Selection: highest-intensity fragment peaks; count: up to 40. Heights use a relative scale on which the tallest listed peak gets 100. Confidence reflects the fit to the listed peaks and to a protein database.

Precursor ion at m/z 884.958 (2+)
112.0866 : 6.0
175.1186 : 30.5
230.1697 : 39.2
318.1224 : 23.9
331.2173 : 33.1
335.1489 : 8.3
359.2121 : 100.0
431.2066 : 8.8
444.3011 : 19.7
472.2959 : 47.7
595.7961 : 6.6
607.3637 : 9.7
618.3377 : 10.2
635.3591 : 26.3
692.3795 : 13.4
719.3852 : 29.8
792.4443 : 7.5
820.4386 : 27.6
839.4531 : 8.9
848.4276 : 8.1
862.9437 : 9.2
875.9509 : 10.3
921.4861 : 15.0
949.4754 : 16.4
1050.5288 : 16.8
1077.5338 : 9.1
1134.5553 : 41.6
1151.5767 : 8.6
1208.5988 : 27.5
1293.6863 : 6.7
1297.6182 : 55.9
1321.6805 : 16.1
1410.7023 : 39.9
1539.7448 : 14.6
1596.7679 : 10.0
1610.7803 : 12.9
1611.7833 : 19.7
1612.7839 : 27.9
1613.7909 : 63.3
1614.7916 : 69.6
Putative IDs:
  (tmt)-EIYGQTETGLIC(cam)R (prob. 99%)
PTMs: a TMT 6/10/11-plex tag on the N-terminus and carbamidomethylation on C12
Chemical formula: C73[13C]4H126N19[15N]O25S
Matched intensity: 75%
From protein: Acyl-coenzyme A synthetase ACSM2, mitochondrial (Acsm2, Q8K0L3)
Protein positions: 360-372
Peak identities: immonium R-NH3 = 112.0866; y1+ = 175.1186; intact tag = 230.1697; y2-NH3+ = 318.1224; a1+ = 331.2173; y2+ = 335.1489; b1+ = 359.2121; y3-NH3+ = 431.2066; a2+ = 444.3011; b2+ = 472.2959; a3+ = 607.3637; y5+ = 618.3377; b3+ = 635.3591; b4+ = 692.3795; y6+ = 719.3852; a5+ = 792.4443; b5+ = 820.4386; y7+ = 848.4276; p-H2O++ = 875.9509; b6+ = 921.4861; y8+ = 949.4754; b7+ = 1050.5288; y9+ = 1077.5338; y10+ = 1134.5553; b8+ = 1151.5767; b9+ = 1208.5988; a10+ = 1293.6863; y11+ = 1297.6182; b10+ = 1321.6805; y12+ = 1410.7023

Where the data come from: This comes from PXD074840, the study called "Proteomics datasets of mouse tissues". Sample: Mus musculus. Sample details: strain: C57BL/6N; sex: male and female mixed in TMT set. Protein digestion was performed with trypsin. Fragmentation was carried out by HCD, with Orbitrap Exploris 240 as the instrument.